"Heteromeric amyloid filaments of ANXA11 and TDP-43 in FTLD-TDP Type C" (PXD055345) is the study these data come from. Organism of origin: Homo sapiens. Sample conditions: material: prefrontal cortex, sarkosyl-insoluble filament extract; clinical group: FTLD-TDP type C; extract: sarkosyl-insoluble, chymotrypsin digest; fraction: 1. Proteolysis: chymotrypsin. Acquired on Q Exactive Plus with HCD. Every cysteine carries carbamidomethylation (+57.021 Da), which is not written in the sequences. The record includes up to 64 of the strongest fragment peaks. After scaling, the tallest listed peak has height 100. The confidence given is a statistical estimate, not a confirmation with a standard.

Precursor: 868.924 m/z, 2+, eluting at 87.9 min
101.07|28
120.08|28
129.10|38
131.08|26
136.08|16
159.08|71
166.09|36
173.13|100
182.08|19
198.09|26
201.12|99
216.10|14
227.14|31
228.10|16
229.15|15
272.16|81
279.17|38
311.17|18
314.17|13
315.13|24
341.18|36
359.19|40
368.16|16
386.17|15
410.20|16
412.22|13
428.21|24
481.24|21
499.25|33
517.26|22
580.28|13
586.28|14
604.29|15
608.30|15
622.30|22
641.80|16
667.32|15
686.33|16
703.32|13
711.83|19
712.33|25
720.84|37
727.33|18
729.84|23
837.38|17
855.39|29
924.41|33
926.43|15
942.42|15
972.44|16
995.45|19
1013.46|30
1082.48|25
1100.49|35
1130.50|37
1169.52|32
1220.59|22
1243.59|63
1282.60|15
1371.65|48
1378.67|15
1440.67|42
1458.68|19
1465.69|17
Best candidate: SALSSASTSSHNLQSIF (0.99)
Theoretical neutral mass: 1735.8377 Da | Share of listed intensity explained: 61% | Source protein: Matrin-3 (MATR3, P43243) | Position in protein: 71-87 | Residues the ladder does not order: S1-A2, S5-A6, T8-N12
Peak identities: 101.07: imm Q; 120.08: imm F; 131.08: a2; 159.08: b2; 166.09: y1; 173.13: internal-LS-CO; 198.09: internal-QS-H2O; 201.12: internal-LS; 216.10: internal-QS; 272.16: b3; 279.17: y2; 341.18: b4-H2O; 359.19: b4; 428.21: b5-H2O; 499.25: b6-H2O; 517.26: b6; 586.28: b7-H2O; 604.29: b7; 622.30: b13²⁺; 686.33: b14²⁺; 720.84: b15-H2O²⁺; 729.84: b15²⁺; 1130.50: b12; 1220.59: y11; 1243.59: b13; 1371.65: b14; 1378.67: y13; 1440.67: b15-H2O; 1458.68: b15; 1465.69: y14